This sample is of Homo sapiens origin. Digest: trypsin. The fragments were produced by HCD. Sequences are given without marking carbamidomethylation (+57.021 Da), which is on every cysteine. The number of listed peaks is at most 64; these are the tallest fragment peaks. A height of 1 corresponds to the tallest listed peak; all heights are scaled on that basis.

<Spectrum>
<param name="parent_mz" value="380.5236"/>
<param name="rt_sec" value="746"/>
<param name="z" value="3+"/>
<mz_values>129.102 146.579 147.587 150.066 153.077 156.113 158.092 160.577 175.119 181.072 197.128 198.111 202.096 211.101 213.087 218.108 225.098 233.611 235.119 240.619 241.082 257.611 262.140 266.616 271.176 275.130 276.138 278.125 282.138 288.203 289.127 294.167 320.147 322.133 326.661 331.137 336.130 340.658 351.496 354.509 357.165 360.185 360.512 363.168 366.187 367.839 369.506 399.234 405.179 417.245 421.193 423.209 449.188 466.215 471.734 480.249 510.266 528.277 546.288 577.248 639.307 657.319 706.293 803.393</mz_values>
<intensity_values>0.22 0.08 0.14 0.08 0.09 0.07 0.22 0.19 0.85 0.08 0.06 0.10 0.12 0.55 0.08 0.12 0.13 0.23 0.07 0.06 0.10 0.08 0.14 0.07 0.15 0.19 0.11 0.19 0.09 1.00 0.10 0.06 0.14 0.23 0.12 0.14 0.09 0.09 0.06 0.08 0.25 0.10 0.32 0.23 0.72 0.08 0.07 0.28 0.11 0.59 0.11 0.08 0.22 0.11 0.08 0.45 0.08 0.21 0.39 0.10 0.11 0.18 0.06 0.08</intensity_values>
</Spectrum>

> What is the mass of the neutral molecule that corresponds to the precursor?
1138.549 Da, which is the difference m/z − 1.00728 multiplied by 3.

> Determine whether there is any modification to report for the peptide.
Yes, this peptide carries carbamylation on the N-terminus.

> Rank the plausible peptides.
(+43.01)-HREQEELR (confident)

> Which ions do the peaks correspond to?
153.077 → a1
158.092 → y1-NH3
160.577 → b2-NH3²⁺
175.119 → y1
181.072 → b1
225.098 → b3-NH3²⁺
233.611 → b3²⁺
271.176 → y2-NH3
288.203 → y2
289.127 → b4-NH3²⁺
320.147 → b2-NH3
399.234 → y3-H2O
417.245 → y3
449.188 → b3-NH3
466.215 → b3
471.734 → y7-NH3²⁺
480.249 → y7²⁺
528.277 → y4-H2O
546.288 → y4
577.248 → b4-NH3
657.319 → y5-NH3
706.293 → b5-NH3
803.393 → y6